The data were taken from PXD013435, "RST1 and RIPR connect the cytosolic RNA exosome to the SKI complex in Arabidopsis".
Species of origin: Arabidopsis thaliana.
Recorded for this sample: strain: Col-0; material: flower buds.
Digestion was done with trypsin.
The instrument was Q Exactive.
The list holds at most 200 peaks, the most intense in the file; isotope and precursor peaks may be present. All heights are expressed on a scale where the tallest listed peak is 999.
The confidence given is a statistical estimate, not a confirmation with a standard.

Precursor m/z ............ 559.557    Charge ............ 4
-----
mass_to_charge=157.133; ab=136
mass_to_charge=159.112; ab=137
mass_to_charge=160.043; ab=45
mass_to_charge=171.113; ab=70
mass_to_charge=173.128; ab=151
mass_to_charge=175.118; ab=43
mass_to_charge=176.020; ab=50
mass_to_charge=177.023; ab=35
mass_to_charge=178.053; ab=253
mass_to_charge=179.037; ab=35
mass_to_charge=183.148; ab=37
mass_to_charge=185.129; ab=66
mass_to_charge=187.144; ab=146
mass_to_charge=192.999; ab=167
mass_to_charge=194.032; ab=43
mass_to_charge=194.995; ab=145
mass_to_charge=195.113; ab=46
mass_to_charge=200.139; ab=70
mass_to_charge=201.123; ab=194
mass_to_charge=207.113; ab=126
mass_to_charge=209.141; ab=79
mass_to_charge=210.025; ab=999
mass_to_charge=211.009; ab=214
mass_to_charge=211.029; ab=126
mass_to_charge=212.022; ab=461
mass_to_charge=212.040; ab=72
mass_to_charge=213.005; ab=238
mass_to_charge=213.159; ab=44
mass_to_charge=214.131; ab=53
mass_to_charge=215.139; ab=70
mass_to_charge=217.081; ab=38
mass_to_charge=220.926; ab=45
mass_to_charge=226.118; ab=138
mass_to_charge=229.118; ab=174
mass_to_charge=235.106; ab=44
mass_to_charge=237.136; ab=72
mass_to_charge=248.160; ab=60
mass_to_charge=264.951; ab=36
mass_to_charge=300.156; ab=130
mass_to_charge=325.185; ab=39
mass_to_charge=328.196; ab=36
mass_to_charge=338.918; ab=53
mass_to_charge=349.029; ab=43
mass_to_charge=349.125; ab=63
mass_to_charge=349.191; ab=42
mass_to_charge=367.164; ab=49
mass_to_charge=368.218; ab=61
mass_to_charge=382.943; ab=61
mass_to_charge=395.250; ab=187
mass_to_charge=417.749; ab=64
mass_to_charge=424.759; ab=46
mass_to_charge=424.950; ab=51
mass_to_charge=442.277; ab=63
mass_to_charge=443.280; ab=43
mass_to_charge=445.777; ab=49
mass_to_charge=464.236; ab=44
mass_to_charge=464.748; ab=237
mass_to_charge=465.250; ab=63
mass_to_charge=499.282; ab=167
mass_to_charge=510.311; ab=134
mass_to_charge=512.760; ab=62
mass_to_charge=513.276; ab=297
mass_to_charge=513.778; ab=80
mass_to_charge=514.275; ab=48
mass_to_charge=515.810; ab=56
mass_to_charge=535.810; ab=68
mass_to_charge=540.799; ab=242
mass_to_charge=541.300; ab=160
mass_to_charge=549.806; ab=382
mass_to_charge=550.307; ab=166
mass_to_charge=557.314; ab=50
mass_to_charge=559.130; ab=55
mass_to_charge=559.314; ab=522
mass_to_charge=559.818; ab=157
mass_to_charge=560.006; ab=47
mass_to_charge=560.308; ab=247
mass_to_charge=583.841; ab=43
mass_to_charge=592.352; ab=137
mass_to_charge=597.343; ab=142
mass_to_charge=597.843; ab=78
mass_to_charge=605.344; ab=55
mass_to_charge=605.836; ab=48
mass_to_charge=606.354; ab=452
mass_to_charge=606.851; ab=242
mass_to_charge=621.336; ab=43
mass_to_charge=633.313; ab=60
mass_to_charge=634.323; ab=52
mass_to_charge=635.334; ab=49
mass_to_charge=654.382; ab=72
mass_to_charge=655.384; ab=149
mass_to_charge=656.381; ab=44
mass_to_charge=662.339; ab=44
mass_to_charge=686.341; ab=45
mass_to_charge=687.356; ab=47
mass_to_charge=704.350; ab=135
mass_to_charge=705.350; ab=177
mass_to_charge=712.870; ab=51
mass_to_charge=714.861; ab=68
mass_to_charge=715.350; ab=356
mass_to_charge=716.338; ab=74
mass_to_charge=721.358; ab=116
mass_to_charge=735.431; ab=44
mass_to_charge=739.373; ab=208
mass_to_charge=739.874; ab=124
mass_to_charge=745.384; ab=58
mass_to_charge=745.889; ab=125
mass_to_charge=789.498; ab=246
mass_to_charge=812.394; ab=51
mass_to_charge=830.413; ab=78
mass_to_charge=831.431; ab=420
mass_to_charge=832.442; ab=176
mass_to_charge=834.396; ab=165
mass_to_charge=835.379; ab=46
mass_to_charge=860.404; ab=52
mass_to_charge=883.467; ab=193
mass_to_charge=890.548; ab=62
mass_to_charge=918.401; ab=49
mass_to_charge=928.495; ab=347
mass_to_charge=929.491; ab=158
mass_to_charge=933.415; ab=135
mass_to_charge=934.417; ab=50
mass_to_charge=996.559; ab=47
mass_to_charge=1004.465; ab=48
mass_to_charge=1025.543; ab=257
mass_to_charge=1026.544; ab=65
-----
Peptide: none found